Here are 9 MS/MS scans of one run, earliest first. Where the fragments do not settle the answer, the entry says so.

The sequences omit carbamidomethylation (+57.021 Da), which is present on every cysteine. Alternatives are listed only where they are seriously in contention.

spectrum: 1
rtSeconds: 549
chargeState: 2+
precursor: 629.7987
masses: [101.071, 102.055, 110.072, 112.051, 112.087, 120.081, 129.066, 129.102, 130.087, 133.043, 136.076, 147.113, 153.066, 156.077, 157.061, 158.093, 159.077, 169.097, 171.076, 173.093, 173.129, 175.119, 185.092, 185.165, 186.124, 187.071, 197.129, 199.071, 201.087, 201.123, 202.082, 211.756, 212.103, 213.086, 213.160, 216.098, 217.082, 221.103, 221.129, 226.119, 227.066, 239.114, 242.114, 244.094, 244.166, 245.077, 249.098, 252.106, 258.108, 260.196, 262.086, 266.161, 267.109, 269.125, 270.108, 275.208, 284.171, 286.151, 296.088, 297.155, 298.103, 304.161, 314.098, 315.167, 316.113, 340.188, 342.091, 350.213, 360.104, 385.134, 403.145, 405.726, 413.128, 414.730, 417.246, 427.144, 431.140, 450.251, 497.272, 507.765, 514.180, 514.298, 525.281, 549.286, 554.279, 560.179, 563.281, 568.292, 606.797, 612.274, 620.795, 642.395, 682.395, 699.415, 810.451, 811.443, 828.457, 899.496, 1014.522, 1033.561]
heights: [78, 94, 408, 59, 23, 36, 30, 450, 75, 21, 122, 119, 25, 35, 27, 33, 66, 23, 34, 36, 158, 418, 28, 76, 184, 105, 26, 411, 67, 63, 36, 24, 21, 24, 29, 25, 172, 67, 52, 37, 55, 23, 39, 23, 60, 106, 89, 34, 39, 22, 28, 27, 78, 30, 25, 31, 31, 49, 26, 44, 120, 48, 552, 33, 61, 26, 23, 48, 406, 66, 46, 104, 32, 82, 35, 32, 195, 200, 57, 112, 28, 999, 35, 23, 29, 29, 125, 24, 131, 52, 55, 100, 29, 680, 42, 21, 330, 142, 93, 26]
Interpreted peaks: y4 (514.30); y6 (699.42); y1 (175.12); b3 (360.10); y7 (828.46); y8^2 (450.25); b4 (431.14); int GK (186.12); a2 (217.08); y8 (899.50); int DAE-18 (298.10); y9^2 (507.77); b2 (245.08); int DA (187.07); y7-18^2 (405.73); y5 (642.40); E immonium (102.06); y9 (1014.52); y7^2 (414.73); int AE (201.09); int DA-28 (159.08); int DAE (316.11); y4-17 (497.27); b2-18 (227.07); precursor-18^2 (620.80); y2-18 (286.15); y6^2 (350.21); y2 (304.16); a4 (403.15); int EGK-18 (297.16); y7-18 (810.45); int AEG (258.11); int AE-28 (173.09); y3 (417.25); int EGK (315.17); y1-17 (158.09); b4-18 (413.13); y6-17 (682.40); b5 (560.18); int PLE (340.19); y10-18^2 (549.29); b3-18 (342.09); R-17 immonium (112.09)
Interpretation: (fo)-DTDAEGKPLER 0.60; or DT(fo)DAEGKPLER 0.30
Same sequence; the site is what is uncertain.
Source protein: Elongation factor 2 (EFT1, P32324) | Species: Saccharomyces cerevisiae

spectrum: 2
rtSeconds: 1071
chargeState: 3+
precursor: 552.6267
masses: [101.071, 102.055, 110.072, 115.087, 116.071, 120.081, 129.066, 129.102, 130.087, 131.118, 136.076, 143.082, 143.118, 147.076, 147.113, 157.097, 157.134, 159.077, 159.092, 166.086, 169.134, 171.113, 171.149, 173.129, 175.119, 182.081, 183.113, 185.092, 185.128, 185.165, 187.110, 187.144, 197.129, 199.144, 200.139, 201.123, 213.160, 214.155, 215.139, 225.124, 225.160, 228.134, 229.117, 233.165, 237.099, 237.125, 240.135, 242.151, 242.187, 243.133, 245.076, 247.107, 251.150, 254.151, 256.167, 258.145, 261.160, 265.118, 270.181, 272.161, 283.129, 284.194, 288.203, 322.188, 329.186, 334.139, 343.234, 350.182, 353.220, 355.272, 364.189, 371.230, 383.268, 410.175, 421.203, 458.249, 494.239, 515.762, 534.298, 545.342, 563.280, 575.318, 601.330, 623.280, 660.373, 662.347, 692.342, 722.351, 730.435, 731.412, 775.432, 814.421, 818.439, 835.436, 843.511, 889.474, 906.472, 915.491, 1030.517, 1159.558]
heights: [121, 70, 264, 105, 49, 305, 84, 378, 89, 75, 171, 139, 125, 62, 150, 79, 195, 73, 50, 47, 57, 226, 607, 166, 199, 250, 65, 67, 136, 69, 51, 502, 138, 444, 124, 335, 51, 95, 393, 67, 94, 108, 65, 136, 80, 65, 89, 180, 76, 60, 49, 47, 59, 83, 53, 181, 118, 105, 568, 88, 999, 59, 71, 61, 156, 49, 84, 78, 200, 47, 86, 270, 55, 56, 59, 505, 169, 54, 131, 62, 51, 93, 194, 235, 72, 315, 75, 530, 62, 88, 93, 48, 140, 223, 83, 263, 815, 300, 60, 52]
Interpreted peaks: y8^2 (458.25); y1-18 (129.10); y8 (915.49); y1 (147.11); y7 (818.44); b2 (143.08); y3-17^2 (200.14); Q immonium (101.07); a2 (115.09); y1-17 (130.09); y6 (731.41); y12-17^2 (692.34); y5 (660.37); E immonium (102.06); y4 (545.34); y9 (1030.52); y9^2 (515.76); b3 (256.17); y10 (1159.56)
Interpretation: AALQIEDPSADELRK 0.90
Modifications: none | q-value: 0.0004 | Residues whose order the peaks leave open: Q4-I5, E12-R14

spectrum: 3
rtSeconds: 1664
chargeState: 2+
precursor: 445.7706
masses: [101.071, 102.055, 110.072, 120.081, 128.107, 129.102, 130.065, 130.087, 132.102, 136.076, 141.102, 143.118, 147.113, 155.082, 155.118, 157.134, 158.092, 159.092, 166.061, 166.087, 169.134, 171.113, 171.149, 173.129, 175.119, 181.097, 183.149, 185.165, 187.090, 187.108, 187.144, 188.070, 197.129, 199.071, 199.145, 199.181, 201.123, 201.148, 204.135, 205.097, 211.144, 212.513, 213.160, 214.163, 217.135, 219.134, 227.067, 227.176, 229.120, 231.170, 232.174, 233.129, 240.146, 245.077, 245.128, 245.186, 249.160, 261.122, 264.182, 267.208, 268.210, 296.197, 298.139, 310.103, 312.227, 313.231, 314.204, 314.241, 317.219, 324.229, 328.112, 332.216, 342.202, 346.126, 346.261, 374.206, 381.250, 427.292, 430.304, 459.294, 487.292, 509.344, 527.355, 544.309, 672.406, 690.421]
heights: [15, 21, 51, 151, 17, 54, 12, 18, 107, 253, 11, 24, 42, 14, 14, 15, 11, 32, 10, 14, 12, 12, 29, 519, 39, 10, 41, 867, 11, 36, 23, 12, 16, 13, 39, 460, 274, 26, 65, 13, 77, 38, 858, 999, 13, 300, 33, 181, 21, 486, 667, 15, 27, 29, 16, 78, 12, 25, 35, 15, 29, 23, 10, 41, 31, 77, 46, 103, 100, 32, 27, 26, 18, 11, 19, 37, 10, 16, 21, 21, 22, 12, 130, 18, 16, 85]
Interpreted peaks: a2 (173.13); b2 (201.12); Y immonium (136.08); y5 (527.36); y3 (317.22); y6 (690.42); y2 (204.14); y1-18 (129.10); y1 (147.11); y2-17 (187.11); y5^2 (264.18); y4 (430.30); y1-17 (130.09)
Interpretation: SLYPLIGK 0.90
Modifications: none | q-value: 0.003 | Source protein: Ketol-acid reductoisomerase, mitochondrial (ILV5, P06168) | Species: Saccharomyces cerevisiae | Residues whose order the peaks leave open: S1-L2

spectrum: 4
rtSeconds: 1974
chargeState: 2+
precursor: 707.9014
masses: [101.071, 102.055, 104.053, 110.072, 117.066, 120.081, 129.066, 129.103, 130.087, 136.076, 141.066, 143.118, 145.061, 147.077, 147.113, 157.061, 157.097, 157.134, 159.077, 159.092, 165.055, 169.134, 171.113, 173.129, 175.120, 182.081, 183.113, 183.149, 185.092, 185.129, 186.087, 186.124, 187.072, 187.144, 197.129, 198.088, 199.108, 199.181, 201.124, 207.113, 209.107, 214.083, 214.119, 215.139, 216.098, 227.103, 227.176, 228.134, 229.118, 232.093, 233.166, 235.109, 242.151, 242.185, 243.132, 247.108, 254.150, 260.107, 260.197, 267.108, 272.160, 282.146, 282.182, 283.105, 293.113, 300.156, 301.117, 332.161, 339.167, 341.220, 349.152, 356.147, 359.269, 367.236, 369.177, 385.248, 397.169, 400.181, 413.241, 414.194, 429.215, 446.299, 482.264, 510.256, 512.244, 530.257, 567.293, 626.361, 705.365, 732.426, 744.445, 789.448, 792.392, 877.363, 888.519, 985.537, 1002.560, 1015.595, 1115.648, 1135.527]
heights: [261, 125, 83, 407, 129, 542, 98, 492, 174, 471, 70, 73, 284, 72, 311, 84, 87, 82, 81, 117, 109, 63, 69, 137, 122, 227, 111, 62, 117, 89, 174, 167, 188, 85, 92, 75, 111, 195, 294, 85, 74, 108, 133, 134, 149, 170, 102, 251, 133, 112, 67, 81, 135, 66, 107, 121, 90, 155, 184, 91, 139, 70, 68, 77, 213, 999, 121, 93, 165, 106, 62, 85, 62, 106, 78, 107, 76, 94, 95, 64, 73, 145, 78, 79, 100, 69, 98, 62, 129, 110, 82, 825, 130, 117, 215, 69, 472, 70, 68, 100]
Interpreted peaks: b3 (300.16); y8 (789.45); y1-18 (129.10); y10 (1002.56); y1 (147.11); Q immonium (101.07); y9 (888.52); b2 (187.07); y2 (260.20); y1-17 (130.09); int GGT (216.10); y4 (446.30); a3 (272.16); int VGG (214.12); y7 (732.43); a4 (385.25); int LIN (341.22); b4 (413.24); a2 (159.08); b5-17 (510.26); int GGT-18 (198.09); b3-18 (282.15); y10-17 (985.54); y11 (1115.65); y2-18 (242.19); y3 (359.27)
Interpretation: ADLINVGGTQSVIK 0.99
Modifications: none | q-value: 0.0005 | Source protein: Dihydroxy-acid dehydratase, mitochondrial (ILV3, P39522) | Species: Saccharomyces cerevisiae | Residues whose order the peaks leave open: A1-D2, G8-Q10

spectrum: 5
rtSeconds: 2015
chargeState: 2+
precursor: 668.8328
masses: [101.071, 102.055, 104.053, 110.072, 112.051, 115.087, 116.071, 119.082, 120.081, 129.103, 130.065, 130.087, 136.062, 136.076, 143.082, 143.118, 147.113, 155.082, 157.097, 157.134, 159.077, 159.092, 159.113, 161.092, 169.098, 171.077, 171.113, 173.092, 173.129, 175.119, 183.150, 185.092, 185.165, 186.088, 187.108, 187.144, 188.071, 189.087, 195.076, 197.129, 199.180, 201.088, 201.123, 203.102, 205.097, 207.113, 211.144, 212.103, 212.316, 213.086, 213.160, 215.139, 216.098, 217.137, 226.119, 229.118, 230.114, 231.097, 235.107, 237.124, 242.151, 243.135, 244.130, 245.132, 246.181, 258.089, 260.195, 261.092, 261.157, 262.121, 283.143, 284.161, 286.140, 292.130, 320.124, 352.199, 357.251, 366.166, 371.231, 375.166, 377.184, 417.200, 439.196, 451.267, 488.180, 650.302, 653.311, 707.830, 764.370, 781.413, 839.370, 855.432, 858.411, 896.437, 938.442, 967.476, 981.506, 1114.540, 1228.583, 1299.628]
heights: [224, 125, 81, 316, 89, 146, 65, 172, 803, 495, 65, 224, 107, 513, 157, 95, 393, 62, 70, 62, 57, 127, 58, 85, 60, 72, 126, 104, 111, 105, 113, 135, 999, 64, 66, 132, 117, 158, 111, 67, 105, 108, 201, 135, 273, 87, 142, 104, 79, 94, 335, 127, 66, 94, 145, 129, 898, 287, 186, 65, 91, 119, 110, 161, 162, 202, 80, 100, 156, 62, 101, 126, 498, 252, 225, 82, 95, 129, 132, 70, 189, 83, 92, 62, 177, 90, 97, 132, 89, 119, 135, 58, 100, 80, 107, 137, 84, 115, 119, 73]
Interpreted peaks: b3 (286.14); H immonium (110.07); y2 (231.10); y4 (488.18); y7 (839.37); b2 (171.11); y8 (938.44); a2 (143.12); y2-18 (213.09)
Interpretation: LGDLVTIHPCPD 0.80

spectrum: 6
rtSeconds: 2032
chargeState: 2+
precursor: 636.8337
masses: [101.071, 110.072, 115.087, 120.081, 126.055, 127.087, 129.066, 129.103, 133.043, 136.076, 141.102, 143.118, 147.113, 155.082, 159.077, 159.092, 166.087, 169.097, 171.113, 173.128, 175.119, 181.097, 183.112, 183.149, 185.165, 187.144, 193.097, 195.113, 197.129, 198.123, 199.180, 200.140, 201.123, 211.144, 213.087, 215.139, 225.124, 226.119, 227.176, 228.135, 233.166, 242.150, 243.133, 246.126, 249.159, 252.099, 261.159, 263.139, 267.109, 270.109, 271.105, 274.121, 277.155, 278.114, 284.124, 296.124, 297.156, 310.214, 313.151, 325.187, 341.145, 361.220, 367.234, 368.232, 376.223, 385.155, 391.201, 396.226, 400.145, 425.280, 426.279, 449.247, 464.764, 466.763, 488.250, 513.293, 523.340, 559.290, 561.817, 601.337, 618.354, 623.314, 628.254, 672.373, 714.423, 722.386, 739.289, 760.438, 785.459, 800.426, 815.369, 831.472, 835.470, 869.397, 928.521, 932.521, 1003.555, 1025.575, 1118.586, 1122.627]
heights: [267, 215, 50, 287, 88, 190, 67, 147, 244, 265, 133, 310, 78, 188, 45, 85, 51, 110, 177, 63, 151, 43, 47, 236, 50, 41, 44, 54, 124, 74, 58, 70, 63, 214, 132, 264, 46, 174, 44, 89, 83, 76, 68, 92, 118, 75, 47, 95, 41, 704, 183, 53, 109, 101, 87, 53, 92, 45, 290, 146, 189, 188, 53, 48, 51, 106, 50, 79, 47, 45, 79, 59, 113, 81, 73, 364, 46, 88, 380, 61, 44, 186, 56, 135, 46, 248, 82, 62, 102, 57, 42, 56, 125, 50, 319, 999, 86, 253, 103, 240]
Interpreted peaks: y8 (932.52); b3 (270.11); a4 (313.15); F immonium (120.08); y6 (722.39); a2 (127.09); b4 (341.15); b2 (155.08); y3 (361.22); y5 (623.31); y1 (175.12); y7 (835.47); y10 (1118.59); int PDA (284.12); y9 (1003.56); y8^2 (466.76); b3-18 (252.10); int PIV (310.21)
Interpretation: GPDAPIVFDSVR 0.99
Modifications: none | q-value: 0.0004 | Source protein: Hydroxymethylglutaryl-CoA synthase (ERG13, P54839) | Species: Saccharomyces cerevisiae | Residues whose order the peaks leave open: G1-P2, F8-D9, S10-V11

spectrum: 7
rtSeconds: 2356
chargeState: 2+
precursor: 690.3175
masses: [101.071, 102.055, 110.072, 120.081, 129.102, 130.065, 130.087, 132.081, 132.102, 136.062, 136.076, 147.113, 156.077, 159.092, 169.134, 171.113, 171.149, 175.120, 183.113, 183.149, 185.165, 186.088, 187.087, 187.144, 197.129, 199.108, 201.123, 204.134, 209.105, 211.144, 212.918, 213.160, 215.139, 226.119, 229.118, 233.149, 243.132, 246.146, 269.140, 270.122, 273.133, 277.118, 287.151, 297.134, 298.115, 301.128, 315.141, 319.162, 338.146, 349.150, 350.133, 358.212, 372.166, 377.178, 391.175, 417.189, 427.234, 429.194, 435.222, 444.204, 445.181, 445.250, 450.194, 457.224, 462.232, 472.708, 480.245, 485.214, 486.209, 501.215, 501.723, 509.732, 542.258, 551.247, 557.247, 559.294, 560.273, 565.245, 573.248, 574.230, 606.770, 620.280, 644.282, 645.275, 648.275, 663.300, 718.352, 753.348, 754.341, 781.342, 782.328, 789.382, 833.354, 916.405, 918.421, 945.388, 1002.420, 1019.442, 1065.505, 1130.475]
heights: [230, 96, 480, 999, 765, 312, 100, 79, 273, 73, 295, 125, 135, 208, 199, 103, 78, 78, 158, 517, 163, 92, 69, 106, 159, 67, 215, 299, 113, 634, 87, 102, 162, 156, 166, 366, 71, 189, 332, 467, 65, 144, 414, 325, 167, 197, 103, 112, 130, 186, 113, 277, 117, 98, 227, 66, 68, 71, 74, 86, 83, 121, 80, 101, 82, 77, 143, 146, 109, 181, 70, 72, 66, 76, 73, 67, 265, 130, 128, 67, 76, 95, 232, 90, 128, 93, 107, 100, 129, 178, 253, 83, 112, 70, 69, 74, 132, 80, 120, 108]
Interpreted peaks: F immonium (120.08); H immonium (110.07); a2 (287.15); y2 (233.15); b2-18 (297.13); Y immonium (136.08); y1 (132.10); b6-17 (782.33); b5-18 (644.28); a1 (101.07); b6-18^2 (391.18); W immonium (159.09); int YGQ (349.15); b8-18^2 (501.22); b6-18 (781.34); b2-17 (298.12); y2-18 (215.14); int FEAH (485.21); b8-17 (1002.42); b9-18^2 (565.25); int EAH (338.15); b4-18 (573.25); y9 (1065.51); int AHY (372.17); int HYGQ (486.21); b9-17 (1130.48); y6 (718.35); b2 (315.14); E immonium (102.06); b5-17 (645.28); b3-18 (444.20); b3-17 (445.18); y7 (789.38); b8 (1019.44); b7-18^2 (472.71); b7-17 (945.39); y8 (918.42); b4-17 (574.23)
Interpretation: QWFEAHYGQTL 0.90
Modifications: none | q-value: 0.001 | Source protein: Small ribosomal subunit protein eS8A (RPS8A, P0CX39) | Species: Saccharomyces cerevisiae | Residues whose order the peaks leave open: Q1-W2, H6-G8

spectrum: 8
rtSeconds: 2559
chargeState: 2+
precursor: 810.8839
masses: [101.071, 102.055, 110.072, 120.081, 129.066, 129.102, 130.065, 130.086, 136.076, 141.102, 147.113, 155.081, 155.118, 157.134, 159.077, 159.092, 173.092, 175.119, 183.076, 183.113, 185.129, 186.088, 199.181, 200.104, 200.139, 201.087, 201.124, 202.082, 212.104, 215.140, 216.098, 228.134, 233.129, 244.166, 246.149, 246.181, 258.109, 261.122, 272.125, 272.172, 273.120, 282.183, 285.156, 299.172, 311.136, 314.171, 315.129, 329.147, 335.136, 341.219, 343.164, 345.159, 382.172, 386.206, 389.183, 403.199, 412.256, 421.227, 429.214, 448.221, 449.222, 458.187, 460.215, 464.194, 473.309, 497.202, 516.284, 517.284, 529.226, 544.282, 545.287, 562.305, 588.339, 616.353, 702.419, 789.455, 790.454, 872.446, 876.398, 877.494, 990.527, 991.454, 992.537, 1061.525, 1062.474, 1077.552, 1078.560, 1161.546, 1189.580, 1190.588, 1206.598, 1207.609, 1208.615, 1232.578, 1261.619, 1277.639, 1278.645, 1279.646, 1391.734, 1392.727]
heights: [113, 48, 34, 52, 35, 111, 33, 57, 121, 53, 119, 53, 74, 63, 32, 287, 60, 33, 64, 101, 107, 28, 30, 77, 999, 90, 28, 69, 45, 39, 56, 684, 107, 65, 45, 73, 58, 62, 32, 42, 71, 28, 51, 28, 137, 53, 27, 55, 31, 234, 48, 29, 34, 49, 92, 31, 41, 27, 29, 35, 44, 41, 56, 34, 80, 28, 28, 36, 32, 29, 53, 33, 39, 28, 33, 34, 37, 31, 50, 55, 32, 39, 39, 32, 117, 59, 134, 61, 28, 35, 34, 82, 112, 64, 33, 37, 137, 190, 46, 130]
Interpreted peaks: Y immonium (136.08); y9 (1062.47); Q immonium (101.07); a2 (233.13); b3 (389.18); y11 (1232.58); b2 (261.12); y10 (1161.55); b4 (460.22); y4 (545.29); y7 (876.40); E immonium (102.06); y2 (272.17); y1 (175.12)
Interpretation: PYQAVADAMECIPR 0.75

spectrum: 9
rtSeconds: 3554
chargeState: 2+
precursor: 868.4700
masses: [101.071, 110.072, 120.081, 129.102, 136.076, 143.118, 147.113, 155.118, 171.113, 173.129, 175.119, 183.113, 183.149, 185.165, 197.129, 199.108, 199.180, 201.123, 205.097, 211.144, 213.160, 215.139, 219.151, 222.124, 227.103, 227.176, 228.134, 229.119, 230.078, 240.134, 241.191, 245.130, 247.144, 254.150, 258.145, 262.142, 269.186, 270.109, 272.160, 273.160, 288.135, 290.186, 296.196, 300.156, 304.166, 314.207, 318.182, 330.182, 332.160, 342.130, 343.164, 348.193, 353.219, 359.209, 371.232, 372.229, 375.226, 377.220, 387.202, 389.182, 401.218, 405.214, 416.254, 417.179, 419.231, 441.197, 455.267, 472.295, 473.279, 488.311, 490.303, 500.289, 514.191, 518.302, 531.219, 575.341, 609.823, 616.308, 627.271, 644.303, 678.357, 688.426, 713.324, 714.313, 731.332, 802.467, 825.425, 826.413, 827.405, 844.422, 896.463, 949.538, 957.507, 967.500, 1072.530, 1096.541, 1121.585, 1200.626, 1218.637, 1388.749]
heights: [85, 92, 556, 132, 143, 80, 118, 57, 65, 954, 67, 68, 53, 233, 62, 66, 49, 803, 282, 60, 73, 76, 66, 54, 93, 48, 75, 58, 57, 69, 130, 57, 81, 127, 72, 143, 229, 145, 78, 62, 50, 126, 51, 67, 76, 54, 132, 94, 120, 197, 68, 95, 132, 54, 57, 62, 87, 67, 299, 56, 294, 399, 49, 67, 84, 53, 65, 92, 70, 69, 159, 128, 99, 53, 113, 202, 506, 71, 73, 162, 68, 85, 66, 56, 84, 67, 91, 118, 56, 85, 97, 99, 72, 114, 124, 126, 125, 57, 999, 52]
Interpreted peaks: y11 (1218.64); a2 (173.13); b2 (201.12); F immonium (120.08); y11^2 (609.82); b4 (405.21); b4-18 (387.20); int FG (205.10); y5 (575.34); int PGDFNL (644.30); a5 (490.30); int PGD (270.11); y2 (262.14); int FGL (318.18); y1-18 (129.10); b5-18 (500.29); y10 (1121.59); y1 (147.11); int PGDFN (531.22); y8 (949.54); b3 (348.19); b3-18 (330.18); y3 (375.23); y6 (688.43); int VF (247.14); int GL-28 (143.12); int VFG (304.17); int NL (228.13); y4 (488.31); b2-18 (183.11); a4 (377.22); y7 (802.47); int PGDF (417.18); int VF-28 (219.15); int GL (171.11); int LP (211.14); int LD (229.12); y11-18 (1200.63); int LSL (314.21); b5 (518.30); int LP-28 (183.15); y13 (1388.75); int LSL-18 (296.20); int LL-28 (199.18); int LL (227.18)
Interpretation: TVFGLPGDFNLSLLDK 0.99
Modifications: none | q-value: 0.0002 | Residues whose order the peaks leave open: T1-V2, G7-D8

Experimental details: The sample was taken from Saccharomyces cerevisiae. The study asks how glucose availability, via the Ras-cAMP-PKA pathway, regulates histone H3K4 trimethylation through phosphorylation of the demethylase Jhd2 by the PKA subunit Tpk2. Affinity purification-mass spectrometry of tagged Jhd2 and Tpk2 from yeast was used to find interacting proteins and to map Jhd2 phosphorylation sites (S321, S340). Sample details: material: affinity-purified protein complexes from cell lysate; medium: YPD rich medium; time: grown to OD600 1.0; extract: anti-FLAG or IgG bead affinity purification, on-bead trypsin digest. Proteolysis was carried out with trypsin. Acquired on Q Exactive HF with HCD.